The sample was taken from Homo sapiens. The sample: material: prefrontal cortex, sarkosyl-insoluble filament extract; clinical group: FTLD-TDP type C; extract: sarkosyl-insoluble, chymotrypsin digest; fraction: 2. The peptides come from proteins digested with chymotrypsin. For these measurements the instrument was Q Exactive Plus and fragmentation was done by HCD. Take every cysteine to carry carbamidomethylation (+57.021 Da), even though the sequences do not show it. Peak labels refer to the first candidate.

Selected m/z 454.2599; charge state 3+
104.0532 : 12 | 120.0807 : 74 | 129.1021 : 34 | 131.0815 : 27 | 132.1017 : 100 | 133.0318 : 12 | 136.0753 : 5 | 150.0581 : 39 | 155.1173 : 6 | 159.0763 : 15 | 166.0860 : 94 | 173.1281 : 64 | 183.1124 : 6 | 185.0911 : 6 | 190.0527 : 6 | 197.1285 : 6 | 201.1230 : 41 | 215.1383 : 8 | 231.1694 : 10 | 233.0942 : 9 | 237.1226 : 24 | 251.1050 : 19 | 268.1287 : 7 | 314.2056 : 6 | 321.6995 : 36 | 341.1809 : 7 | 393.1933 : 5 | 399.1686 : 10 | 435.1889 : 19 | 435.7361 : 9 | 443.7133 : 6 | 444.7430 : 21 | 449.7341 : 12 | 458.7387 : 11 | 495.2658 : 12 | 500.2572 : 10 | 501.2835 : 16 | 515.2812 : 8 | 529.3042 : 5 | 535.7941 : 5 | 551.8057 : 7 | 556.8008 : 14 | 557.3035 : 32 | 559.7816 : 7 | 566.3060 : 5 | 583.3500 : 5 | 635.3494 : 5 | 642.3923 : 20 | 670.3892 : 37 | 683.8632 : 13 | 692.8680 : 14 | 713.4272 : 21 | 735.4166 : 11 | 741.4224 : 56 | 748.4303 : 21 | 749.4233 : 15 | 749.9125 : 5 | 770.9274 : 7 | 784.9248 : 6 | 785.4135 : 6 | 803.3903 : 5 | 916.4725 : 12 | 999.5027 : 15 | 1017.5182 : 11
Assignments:
132.10	y1+
556.80	b11-H2O++
916.47	b9+
449.73	b9-H2O++
458.74	b9++
231.17	y2+
515.28	b10++
341.18	b4-NH3+
183.11	b2-NH3+
314.21	y3-H2O+
803.39	b8+
393.19	b8-H2O++
Assignment: KAASKDDSIITVL
Assignment confidence: 0.90
Mods: none | Elemental formula: C59H105N15O21 | Error: -2.3 ppm | Explained intensity: 17% | Bond coverage: 5 of 12 | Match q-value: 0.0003 | Protein match: Enoyl-CoA delta isomerase 2 (ECI2, O75521) | Residues: 177-189